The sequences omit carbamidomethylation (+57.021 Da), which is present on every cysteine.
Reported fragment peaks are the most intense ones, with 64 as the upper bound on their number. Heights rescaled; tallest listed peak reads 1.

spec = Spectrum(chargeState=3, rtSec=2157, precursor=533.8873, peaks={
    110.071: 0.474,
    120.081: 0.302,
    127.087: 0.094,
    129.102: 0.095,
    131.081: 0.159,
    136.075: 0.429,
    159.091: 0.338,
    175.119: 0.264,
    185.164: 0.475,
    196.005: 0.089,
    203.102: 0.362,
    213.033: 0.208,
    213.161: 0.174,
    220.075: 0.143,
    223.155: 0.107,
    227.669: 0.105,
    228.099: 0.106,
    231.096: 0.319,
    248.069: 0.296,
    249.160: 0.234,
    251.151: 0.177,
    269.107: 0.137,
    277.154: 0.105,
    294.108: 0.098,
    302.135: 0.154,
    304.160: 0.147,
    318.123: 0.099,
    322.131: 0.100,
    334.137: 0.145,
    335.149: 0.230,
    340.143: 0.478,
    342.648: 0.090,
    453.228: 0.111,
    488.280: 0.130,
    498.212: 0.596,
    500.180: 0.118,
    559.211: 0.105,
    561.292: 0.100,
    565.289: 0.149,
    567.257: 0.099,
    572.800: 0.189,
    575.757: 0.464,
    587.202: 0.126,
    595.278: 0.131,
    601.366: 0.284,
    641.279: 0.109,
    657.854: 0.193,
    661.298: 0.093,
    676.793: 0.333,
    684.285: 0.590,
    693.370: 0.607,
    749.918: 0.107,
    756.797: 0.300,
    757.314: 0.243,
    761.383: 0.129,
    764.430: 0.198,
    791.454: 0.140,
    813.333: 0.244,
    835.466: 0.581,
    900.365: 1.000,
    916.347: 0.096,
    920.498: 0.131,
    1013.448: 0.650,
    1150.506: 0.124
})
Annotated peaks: 175.119 is y1, 335.149 is y2, 498.212 is y3, 684.285 is y4, 342.648 is y4^2, 813.333 is y5, 900.365 is y6, 1013.448 is y7, 1150.506 is y8, 575.757 is y8^2, 641.279 is y9^2, 676.793 is y10^2, 248.069 is b2, 587.202 is b5, 294.108 is b5^2, 318.123 is y2-NH3, 334.137 is y4-NH3^2, 220.075 is a2, 559.211 is a5, 223.155 is int(HL-CO), 251.151 is int(HL), 269.107 is int(MH), 340.143 is int(AMH), 453.228 is int(AMHL), 110.071 is immonium H, 136.075 is immonium Y, 159.091 is immonium W
Putative IDs:
1. SCAMHLSEWYCR (confidence 99%)
Modified residues: only the fixed ones; Explained intensity: 52%; Backbone bonds with an ion: 10 of 11; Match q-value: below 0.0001; Protein: Large ribosomal subunit protein mL39 (MRPL39, Q9NYK5); Protein positions: 90-101; Measured neutral mass: 1598.640 Da; Peptide ends: one end was not made by the enzyme

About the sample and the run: Biological source: Homo sapiens. Proteomic analysis of colon biopsy tissue from ulcerative colitis patients, comparing responders and non-responders to infliximab, and severe versus mild disease without infliximab history. The aim is to identify candidate drug targets and predictors of non-response to infliximab. The sample: material: colon biopsy tissue; clinical group: severe ulcerative colitis; treatment: none (no infliximab history). The proteins underwent trypsin digestion. Fragment spectra were generated by HCD and measured on Orbitrap Exploris 480.